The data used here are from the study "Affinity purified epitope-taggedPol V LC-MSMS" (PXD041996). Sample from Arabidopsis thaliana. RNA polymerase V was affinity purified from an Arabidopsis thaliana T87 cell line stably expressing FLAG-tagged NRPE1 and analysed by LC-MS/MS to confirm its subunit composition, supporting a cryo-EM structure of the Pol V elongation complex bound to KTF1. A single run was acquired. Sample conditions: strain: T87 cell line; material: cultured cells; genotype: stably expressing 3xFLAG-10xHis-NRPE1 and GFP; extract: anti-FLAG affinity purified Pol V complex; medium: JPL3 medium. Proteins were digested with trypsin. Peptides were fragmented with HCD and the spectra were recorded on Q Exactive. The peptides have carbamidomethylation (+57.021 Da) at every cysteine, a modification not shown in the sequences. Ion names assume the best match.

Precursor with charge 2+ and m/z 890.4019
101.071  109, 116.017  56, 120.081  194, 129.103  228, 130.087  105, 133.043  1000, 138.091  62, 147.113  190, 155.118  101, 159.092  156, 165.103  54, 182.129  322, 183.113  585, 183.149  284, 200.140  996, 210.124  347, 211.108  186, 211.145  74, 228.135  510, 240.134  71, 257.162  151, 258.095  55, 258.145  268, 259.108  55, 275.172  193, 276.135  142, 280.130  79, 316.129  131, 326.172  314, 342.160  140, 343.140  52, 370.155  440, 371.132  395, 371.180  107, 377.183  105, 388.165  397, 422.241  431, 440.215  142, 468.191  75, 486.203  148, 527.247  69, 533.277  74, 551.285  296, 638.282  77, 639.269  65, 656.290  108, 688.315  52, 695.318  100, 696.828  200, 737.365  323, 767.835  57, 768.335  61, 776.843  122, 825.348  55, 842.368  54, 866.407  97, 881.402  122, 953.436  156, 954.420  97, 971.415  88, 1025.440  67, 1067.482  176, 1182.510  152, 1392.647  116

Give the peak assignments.
a1 (101.07); immonium F (120.08); y1-H2O (129.10); y1-NH3 (130.09); immonium C(cam) (133.04); y1 (147.11); immonium W (159.09); int(PL-CO) (183.15); a2 (200.14); b2-H2O (210.12); b2-NH3 (211.11); int(PL) (211.15); b2 (228.14); y2-H2O (257.16); y2-NH3 (258.15); y2 (275.17); int(FQ) (276.14); int(EW) (316.13); int(PLD) (326.17); b3-H2O (370.16); b3 (388.17); y3 (422.24); int(PLDN) (440.22); b4-NH3 (468.19); int(CPLD) (486.20); int(PLDNS) (527.25); y4-H2O (533.28); y4 (551.29); int(PLDNSE) (656.29); y11-NH3^2+ (688.32); b6-H2O (695.32); y11^2+ (696.83); y5 (737.37); y12-H2O^2+ (767.84); y12-NH3^2+ (768.34); y12^2+ (776.84); y6 (866.41); parent-H2O^2+ (881.40); y7 (953.44); b9-H2O (1025.44); y8 (1067.48); y9 (1182.51); y11 (1392.65)

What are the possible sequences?
QVCPLDNSEWEFQK
Match confidence: fairly confident, 90%
Not ruled out: none close

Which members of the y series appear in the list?
y1, y2, y3, y4, y5, y6, y7, y8, y9, y11 and y12.

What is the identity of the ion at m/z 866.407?
m/z 866.407 is identified as y6, representing the last 6 residues (EWEFQK), charge 1+.